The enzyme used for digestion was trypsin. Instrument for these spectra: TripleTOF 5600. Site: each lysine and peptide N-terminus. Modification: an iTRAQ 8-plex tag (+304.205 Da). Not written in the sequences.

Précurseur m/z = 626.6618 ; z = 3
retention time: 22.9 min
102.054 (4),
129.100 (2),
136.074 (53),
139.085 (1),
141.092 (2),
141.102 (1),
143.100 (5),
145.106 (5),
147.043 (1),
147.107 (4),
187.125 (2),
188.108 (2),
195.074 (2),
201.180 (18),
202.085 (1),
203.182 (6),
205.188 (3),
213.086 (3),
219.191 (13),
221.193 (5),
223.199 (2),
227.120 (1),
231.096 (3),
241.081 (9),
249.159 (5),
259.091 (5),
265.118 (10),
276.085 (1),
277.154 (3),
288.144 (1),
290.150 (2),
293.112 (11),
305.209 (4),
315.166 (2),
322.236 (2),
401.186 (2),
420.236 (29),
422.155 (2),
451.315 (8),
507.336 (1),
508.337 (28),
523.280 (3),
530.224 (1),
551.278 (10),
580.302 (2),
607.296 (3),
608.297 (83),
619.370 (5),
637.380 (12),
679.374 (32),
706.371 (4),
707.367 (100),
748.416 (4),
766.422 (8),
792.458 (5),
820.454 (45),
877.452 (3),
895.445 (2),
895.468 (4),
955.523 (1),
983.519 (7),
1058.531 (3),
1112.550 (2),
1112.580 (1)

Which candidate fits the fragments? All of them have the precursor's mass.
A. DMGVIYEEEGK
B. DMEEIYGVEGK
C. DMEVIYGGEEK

DMGVIYEEEGK, choice A. Matched b and y ion counts: 13 for A, 5 for B and 5 for C.

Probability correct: 99%
Fragment ions: 102.054 -> immonium E, 136.074 -> immonium Y, 231.096 -> int EE-28, 241.081 -> int EE-18, 249.159 -> int IY-28, 259.091 -> int EE, 265.118 -> int YE-28, 277.154 -> int IY, 293.112 -> int YE, 305.209 -> intact tag, 420.236 -> b1, 422.155 -> int YEE, 451.315 -> y1, 508.337 -> y2, 523.280 -> a2, 551.278 -> b2, 580.302 -> a3, 608.297 -> b3, 619.370 -> y3-18, 637.380 -> y3, 679.374 -> a4, 707.367 -> b4, 748.416 -> y4-18, 766.422 -> y4, 792.458 -> a5, 820.454 -> b5, 877.452 -> y5-18, 895.468 -> y5, 955.523 -> a6, 983.519 -> b6, 1058.531 -> y6, 1112.550 -> b7